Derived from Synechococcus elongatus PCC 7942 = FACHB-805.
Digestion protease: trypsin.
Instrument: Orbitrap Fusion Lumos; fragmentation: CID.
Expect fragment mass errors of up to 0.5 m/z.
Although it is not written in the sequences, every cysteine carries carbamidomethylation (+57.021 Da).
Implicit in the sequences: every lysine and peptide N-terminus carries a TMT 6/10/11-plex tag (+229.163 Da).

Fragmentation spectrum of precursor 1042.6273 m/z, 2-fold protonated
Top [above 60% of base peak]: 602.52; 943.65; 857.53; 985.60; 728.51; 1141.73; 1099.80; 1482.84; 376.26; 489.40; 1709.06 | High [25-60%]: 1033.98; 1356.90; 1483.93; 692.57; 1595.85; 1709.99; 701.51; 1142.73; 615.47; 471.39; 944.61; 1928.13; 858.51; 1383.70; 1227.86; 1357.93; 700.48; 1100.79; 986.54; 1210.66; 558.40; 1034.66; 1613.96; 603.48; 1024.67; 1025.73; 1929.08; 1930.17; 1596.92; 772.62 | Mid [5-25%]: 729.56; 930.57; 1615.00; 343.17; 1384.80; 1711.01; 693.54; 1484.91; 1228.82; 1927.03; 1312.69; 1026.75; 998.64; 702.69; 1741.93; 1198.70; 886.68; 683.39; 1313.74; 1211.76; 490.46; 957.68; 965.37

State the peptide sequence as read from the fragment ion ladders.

Neutral precursor mass: 2083.240 Da, from m/z 1042.6273 at charge 2+.

The y-ion series, read from the C-terminus, with a start of 19.018 (water plus a proton):
y1 376.26: +357.24 = K(+229.16)
y2 489.40: +113.14 = L/I
y3 602.52: +113.12 = L/I
y4 701.51: +98.99 = V
y5 772.62: +71.11 = A
y6 886.68: +114.06 = N
y7 943.65: +56.97 = G
y? 1099.80: +156.15 = a gap that could be R, or G + V
y? 1227.86: +128.06 = Q
y? 1356.90: +129.04 = E
y? 1613.96: +257.06 = a gap that could be A + W, or C(+57.02) + P, or E + Q, or R + T
y? 1741.93: +127.97 = Q
From the last y ion to the intact peptide (MH+): 342.32 = L/I with the terminal +229.16

b ladder (N-terminus first), start = proton (1.007):
b1 343.17: +342.16 = L/I with the terminal +229.16
b2 471.39: +128.22 = Q
b3 558.40: +87.01 = S
b4 615.47: +57.07 = G
b5 728.51: +113.04 = L/I
b6 857.53: +129.02 = E
b7 985.60: +128.07 = Q
b? 1141.73: +156.13 = a gap that could be R, or G + V
b? 1198.70: +56.97 = G
b? 1312.69: +113.99 = N
b? 1383.70: +71.01 = A
b? 1482.84: +99.14 = V
b? 1595.85: +113.01 = L/I
b? 1709.06: +113.21 = L/I
Interval from the last b ion to the full peptide (MH+ less H2O): 357.18 = K(+229.16)

Sequence with mass gaps: LQSGLEQ(156.13 Da)GNAVLLK. L = Leu or Ile.

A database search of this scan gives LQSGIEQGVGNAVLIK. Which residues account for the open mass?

The gap of 156.13 is GV, calculated 156.090.
The whole peptide comes to 2083.241 Da, against 2083.240 measured.

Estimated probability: 99%
Interpreted peaks:
343.17,b1
376.26,y1
471.39,b2
489.40,y2
490.46,y2 13C
558.40,b3
602.52,y3
603.48,y3 13C
615.47,b4
700.48,a5
701.51,y4
702.69,y4 13C
728.51,b5
729.56,b5 13C
772.62,y5
857.53,b6
858.51,b6 13C
886.68,y6
943.65,y7
944.61,y7 13C
957.68,a7
985.60,b7
986.54,b7 13C
1024.67,b8-H2O
1033.98,p-H2O 2+
1099.80,y9
1100.79,y9 13C
1141.73,b9
1142.73,b9 13C
1198.70,b10
1227.86,y10
1228.82,y10 13C
1312.69,b11
1313.74,b11 13C
1356.90,y11
1357.93,y11 13C
1383.70,b12
1384.80,b12 13C
1482.84,b13
1483.93,b13 13C
1595.85,b14
1613.96,y14
1615.00,y14 13C
1709.06,b15
1709.99,b15 13C
1741.93,y15